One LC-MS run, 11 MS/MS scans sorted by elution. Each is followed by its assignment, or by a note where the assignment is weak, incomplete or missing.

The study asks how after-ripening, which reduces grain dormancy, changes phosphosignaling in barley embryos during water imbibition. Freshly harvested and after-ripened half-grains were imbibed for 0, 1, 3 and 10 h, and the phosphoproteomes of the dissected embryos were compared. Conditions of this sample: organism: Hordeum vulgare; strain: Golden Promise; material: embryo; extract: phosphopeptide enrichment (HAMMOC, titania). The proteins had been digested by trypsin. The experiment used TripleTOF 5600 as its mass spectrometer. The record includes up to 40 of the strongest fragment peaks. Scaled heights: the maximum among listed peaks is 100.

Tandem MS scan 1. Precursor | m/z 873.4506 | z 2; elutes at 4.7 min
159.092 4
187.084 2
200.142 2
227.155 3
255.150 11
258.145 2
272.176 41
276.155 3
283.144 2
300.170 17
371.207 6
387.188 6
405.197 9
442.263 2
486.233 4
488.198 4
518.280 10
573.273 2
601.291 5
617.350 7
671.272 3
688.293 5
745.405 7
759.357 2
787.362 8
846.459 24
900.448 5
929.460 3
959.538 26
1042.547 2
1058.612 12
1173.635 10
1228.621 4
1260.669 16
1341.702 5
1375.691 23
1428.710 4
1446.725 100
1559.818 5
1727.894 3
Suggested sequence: WIADSDVITQVIEEK 95%; else WIADSDVITQVLEEK 5%
Backbone bonds with an ion: 13 of 14
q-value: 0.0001
Peak identities (first sequence): W immonium = 159.092; y2-H2O = 258.145; a2 = 272.176; y2 = 276.155; b2 = 300.170; b3 = 371.207; y3-H2O = 387.188; y3 = 405.197; VITQ internal = 442.263; b4 = 486.233; y4 = 518.280; y5 = 617.350; b6 = 688.293; y6 = 745.405; b7 = 787.362; y7 = 846.459; b8 = 900.448; y8 = 959.538; y9 = 1058.612; y10 = 1173.635; b11 = 1228.621; y11 = 1260.669; b12 = 1341.702; y12 = 1375.691; y13-H2O = 1428.710; y13 = 1446.725; y14 = 1559.818

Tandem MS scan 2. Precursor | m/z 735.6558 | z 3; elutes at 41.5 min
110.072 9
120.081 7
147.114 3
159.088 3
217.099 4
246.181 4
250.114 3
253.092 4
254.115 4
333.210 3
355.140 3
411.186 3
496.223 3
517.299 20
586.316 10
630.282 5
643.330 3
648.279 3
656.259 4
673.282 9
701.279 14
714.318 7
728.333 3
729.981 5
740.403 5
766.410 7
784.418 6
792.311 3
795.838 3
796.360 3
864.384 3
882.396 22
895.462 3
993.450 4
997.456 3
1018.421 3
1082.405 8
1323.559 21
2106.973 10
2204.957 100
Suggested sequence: FDWDHPM[+15.9949]HLQPTS[+79.9663]PSSVK 90%
Backbone bonds with an ion: 7 of 17
Peak identities: H immonium = 110.072; F immonium = 120.081; y1 = 147.114; y2 = 246.181; DH internal = 253.092; y3 = 333.210; y5 = 517.299; y6-H3PO4 = 586.316; b5 = 701.279; p-CH4SO³⁺ = 714.318; p-NH3³⁺ = 729.981; y8-H3PO4 = 784.418; b13-H3PO4²⁺ = 795.838; y8-H2O = 864.384; y8 = 882.396; b8-CH4SO = 1018.421; b8 = 1082.405; b10 = 1323.559; p = 2204.957

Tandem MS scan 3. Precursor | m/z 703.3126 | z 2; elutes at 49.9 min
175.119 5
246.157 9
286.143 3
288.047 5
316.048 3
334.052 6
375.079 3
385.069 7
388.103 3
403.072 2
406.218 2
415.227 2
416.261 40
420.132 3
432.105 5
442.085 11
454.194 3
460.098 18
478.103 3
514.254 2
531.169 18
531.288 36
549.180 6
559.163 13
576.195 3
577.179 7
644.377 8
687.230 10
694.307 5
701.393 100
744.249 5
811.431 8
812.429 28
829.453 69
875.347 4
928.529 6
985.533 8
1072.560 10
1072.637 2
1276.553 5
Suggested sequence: VT[+79.9663]SGS[+79.9663]IGLVADAR 55%; else VT[+79.9663]S[+79.9663]GSIGLVADAR 20%; else VTS[+79.9663]GS[+79.9663]IGLVADAR 15%
Peak identities (first sequence): y1 = 175.119; y2 = 246.157; y5-NH3 = 514.254; y5 = 531.288; y6 = 644.377; p-H2O²⁺ = 694.307; y7 = 701.393; b7-H2O = 744.249; b8 = 875.347

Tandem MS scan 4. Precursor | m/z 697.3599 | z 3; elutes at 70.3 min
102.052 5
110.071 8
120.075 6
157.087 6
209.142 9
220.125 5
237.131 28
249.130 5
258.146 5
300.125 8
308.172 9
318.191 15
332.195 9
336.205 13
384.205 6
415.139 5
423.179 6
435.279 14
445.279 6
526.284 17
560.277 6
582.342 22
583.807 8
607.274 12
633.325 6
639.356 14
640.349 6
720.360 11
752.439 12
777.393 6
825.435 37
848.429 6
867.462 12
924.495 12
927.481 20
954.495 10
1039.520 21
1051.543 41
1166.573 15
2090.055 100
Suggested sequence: HVVVFGGEVDPSDLGHLGAGK 99%
Backbone bonds with an ion: 13 of 20
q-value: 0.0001
Peak identities: H immonium = 110.071; a2 = 209.142; b2 = 237.131; y3-NH3 = 258.146; LGH internal = 308.172; b3-H2O = 318.191; y4 = 332.195; b3 = 336.205; b4 = 435.279; y5 = 445.279; y11²⁺ = 526.284; b5 = 582.342; y13²⁺ = 633.325; b6 = 639.356; y8 = 752.439; b8 = 825.435; y9 = 867.462; b9 = 924.495; y19²⁺ = 927.481; y10 = 954.495; b10 = 1039.520; y11 = 1051.543; y12 = 1166.573; p = 2090.055

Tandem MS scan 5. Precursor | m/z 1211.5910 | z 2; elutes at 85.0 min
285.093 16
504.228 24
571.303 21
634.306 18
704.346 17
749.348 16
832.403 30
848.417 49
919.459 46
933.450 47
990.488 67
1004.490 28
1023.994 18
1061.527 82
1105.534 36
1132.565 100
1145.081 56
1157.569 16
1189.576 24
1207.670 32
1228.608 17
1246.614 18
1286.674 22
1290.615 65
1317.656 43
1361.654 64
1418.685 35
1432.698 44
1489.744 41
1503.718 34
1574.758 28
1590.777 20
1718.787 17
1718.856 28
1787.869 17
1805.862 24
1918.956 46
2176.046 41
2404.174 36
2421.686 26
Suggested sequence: GKFTAEDVAAAAGGATATGASLQEID 99%
Backbone bonds with an ion: 18 of 25
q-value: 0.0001
Peak identities: y4 = 504.228; y6 = 704.346; b7 = 749.348; y8 = 832.403; b8 = 848.417; b9 = 919.459; y9 = 933.450; b10 = 990.488; y10 = 1004.490; b23²⁺ = 1023.994; b11 = 1061.527; y11 = 1105.534; b12 = 1132.565; b25²⁺ = 1145.081; b13 = 1189.576; b14-H2O = 1228.608; b14 = 1246.614; y14 = 1290.615; b15 = 1317.656; y15 = 1361.654; b16 = 1418.685; y16 = 1432.698; b17 = 1489.744; y17 = 1503.718; y18 = 1574.758; b18 = 1590.777; b20 = 1718.856; b21-H2O = 1787.869; b21 = 1805.862; b22 = 1918.956; b24 = 2176.046

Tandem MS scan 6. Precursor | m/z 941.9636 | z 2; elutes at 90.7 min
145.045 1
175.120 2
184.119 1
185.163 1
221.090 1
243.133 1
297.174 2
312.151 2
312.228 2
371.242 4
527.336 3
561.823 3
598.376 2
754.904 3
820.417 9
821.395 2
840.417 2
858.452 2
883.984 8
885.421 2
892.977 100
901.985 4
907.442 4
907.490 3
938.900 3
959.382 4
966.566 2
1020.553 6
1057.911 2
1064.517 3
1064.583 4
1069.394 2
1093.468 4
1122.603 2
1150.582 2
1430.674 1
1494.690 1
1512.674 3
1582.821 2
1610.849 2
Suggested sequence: LYGAEEGVS[+79.9663]WIARPVR 98%
Backbone bonds with an ion: 5 of 15
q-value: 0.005
Peak identities: y1 = 175.120; YG internal = 221.090; y3 = 371.242; y4 = 527.336; y10-H3PO4²⁺ = 561.823; y5 = 598.376; y14-H3PO4²⁺ = 754.904; y15²⁺ = 885.421; p-H3PO4²⁺ = 892.977; y8-H3PO4 = 966.566; b13-H2O = 1494.690; b13 = 1512.674; b15-H3PO4 = 1610.849

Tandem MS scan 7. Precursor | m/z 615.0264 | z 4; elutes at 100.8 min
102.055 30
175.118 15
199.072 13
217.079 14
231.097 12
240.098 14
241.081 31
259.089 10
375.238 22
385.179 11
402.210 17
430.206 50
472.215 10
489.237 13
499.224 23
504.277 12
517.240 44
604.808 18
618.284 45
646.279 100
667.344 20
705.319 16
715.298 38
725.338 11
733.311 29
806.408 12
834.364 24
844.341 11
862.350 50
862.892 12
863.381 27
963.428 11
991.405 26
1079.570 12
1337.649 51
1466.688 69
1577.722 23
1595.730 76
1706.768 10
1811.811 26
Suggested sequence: RGSESESEEEEEQQRYETVR 99%
Backbone bonds with an ion: 13 of 19
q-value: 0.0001
Peak identities: E immonium = 102.055; y1 = 175.118; ET internal = 231.097; y3 = 375.238; a4 = 402.210; b4 = 430.206; b5-H2O = 499.224; y4 = 504.277; b5 = 517.240; y9²⁺ = 604.808; a6 = 618.284; b6 = 646.279; y5 = 667.344; a7 = 705.319; b7-H2O = 715.298; y11-NH3²⁺ = 725.338; b7 = 733.311; y6-NH3 = 806.408; a8 = 834.364; b8-H2O = 844.341; b8 = 862.350; y13²⁺ = 862.892; b9 = 991.405; y8 = 1079.570; y10 = 1337.649; y11 = 1466.688; y12-H2O = 1577.722; y12 = 1595.730; y13-H2O = 1706.768; y14 = 1811.811

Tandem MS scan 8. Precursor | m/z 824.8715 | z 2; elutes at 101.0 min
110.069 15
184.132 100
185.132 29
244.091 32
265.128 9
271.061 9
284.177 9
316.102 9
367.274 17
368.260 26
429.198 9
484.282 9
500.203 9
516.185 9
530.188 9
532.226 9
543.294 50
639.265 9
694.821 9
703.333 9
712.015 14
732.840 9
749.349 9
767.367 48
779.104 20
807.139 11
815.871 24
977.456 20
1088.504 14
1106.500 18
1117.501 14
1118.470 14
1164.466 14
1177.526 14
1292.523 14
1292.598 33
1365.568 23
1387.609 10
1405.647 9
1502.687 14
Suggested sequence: DQLGEEGYREMGHK 90%
Backbone bonds with an ion: 6 of 13
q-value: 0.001
Peak identities: H immonium = 110.069; b2 = 244.091; y2 = 284.177; LGEE internal = 429.198; y12-NH3²⁺ = 694.821; y12²⁺ = 703.333; y13²⁺ = 767.367; p-H2O²⁺ = 815.871; y8 = 977.456; y9-H2O = 1088.504; y9 = 1106.500; b10 = 1177.526; b12 = 1365.568; y12 = 1405.647

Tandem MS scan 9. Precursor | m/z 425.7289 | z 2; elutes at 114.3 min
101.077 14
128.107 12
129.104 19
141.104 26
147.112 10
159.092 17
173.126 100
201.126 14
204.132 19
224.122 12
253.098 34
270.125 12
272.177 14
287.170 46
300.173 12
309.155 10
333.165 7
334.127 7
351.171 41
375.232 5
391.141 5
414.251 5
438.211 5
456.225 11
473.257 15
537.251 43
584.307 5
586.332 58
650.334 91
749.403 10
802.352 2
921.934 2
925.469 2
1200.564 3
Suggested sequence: TVIWM[+15.9949]GK 99%
Backbone bonds with an ion: 6 of 6
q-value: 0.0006
Peak identities: y1-H2O = 129.104; y1 = 147.112; W immonium = 159.092; a2 = 173.126; b2 = 201.126; y2 = 204.132; IW-CO internal = 272.177; y3-CH4SO = 287.170; IW internal = 300.173; y3 = 351.171; y4 = 537.251; y5-CH4SO = 586.332; y5 = 650.334; y6 = 749.403

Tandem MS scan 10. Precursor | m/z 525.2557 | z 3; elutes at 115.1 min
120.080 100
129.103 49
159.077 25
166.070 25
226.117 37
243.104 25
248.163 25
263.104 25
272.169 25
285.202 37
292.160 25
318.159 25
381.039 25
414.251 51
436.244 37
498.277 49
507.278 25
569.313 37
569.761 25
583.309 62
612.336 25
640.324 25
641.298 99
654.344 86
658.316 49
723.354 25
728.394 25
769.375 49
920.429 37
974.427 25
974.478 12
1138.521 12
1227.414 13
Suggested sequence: KREEDFDAFTSTK 99%
Backbone bonds with an ion: 8 of 12
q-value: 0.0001
Peak identities: F immonium = 120.080; y1-H2O = 129.103; y2 = 248.163; DF internal = 263.104; b2 = 285.202; y5²⁺ = 292.160; b3 = 414.251; y4 = 436.244; b9²⁺ = 569.761; y5 = 583.309; b5-NH3 = 641.298; y6 = 654.344; b5 = 658.316; y7 = 769.375; b7 = 920.429; b8-NH3 = 974.427; b9 = 1138.521

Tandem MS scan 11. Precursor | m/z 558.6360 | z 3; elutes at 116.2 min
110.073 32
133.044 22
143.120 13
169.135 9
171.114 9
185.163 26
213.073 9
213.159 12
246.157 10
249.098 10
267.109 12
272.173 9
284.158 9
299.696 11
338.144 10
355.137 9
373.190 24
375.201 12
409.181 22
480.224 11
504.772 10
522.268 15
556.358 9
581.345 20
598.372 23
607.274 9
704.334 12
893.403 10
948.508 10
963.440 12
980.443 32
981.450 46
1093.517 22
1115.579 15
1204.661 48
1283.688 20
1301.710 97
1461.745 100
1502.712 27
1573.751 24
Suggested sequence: LVC[+57.0215]PPVSAHDGRLPR 90%
Backbone bonds with an ion: 6 of 14
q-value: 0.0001
Peak identities: H immonium = 110.073; C(cam) immonium = 133.044; a2 = 185.163; b2 = 213.159; y2 = 272.173; y5²⁺ = 299.696; b3 = 373.190; y9²⁺ = 504.772; y11 = 1204.661; y12-H2O = 1283.688; y12 = 1301.710; y13 = 1461.745